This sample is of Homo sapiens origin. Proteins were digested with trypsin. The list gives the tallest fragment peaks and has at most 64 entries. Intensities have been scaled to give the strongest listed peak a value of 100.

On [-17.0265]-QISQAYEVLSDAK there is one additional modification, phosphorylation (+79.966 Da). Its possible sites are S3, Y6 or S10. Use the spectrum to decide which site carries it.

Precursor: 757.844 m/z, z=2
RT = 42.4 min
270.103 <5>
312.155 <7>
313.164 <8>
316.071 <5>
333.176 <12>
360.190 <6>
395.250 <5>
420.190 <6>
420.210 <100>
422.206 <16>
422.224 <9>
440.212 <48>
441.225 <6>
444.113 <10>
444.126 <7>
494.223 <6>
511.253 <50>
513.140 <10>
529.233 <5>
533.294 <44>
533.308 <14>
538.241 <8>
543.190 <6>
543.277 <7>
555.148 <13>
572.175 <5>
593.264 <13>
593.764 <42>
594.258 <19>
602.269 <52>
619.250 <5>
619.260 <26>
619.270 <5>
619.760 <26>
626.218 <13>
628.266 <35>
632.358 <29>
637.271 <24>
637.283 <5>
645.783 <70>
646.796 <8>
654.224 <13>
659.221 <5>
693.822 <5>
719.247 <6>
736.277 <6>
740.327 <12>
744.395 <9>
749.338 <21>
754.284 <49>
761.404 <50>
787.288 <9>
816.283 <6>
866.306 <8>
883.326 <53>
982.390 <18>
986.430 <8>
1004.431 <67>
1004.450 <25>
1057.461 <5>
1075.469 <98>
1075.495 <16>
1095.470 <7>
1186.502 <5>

The assignment to Y6 agrees with y10^2 at 602.269, y8 at 1004.431 and y9 at 1075.469, while the assignment to S3 does not. y4 at 420.210, y7 at 761.404 and b7 at 883.326: consistent with Y6, not with S10. Y6 is the modified position, so the peptide reads [-17.0265]-QISQAY[+79.9663]EVLSDAK.

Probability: 99%
Fragment annotation:
m/z 312.155: b3
m/z 333.176: y3
m/z 420.210: y4
m/z 422.206: b4-H2O
m/z 440.212: b4
m/z 444.113: int. AY[+79.9663]E
m/z 494.223: b5-NH3
m/z 511.253: b5
m/z 529.233: y9-H2O^2
m/z 533.294: y5
m/z 538.241: y9^2
m/z 572.175: int. QAY[+79.9663]E
m/z 593.264: y10-H2O^2
m/z 593.764: y10-NH3^2
m/z 602.269: y10^2
m/z 632.358: y6
m/z 637.271: y11-NH3^2
m/z 645.783: y11^2
m/z 693.822: y12-NH3^2
m/z 736.277: b6-H2O
m/z 749.338: precursor-NH3^2
m/z 754.284: b6
m/z 761.404: y7
m/z 866.306: b7-NH3
m/z 883.326: b7
m/z 982.390: b8
m/z 986.430: y8-H2O
m/z 1004.431: y8
m/z 1057.461: y9-H2O
m/z 1075.469: y9
m/z 1095.470: b9
m/z 1186.502: y10-NH3